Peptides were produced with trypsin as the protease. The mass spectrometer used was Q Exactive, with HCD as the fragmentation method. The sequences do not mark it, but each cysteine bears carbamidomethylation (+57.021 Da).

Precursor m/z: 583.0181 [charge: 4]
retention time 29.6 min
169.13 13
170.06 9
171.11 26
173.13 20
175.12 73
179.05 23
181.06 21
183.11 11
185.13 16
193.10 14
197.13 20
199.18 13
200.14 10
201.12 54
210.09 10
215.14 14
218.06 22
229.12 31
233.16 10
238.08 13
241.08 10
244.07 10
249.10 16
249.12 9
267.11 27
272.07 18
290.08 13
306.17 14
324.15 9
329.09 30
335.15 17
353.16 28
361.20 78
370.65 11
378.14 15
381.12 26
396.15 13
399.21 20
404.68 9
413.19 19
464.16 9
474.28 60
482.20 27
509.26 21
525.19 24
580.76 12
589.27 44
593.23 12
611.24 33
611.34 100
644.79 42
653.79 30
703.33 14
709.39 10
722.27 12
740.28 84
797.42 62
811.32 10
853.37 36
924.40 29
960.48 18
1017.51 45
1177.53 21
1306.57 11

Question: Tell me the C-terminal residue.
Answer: Arginine (R).

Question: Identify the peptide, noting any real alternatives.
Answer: SQHEEELAVECGYWHLWR
Certainty: confident
Close rivals: none close

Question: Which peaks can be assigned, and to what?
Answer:
175.12	y1
361.20	y2
474.28	y3
611.34	y4
306.17	y4++
797.42	y5
399.21	y5++
960.48	y6
1017.51	y7
509.26	y7++
1177.53	y8
589.27	y8++
1306.57	y9
653.79	y9++
703.33	y10++
353.16	b3
482.20	b4
611.24	b5
740.28	b6
370.65	b6++
853.37	b7
924.40	b8
580.76	y8-NH3++
644.79	y9-H2O++
335.15	b3-H2O
593.23	b5-H2O
722.27	b6-H2O
171.11	AV internal
185.13	LA internal
201.12	VE-CO internal
218.06	CG internal
229.12	VE internal
249.10	HE-H2O internal
267.11	HE internal
272.07	EC-H2O internal
290.08	EC internal
324.15	WH internal
378.14	HEE-H2O internal
381.12	CGY internal
396.15	HEE internal
525.19	HEEE internal

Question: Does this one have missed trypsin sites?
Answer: There are none.

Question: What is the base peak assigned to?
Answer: m/z 611.34 corresponds to y4, i.e. the last 4 residues (HLWR), charge 1+.

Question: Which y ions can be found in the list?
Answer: y1, y2, y3, y4, y5, y6, y7, y8, y9 and y10.

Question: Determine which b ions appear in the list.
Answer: b3, b4, b5, b6, b7 and b8.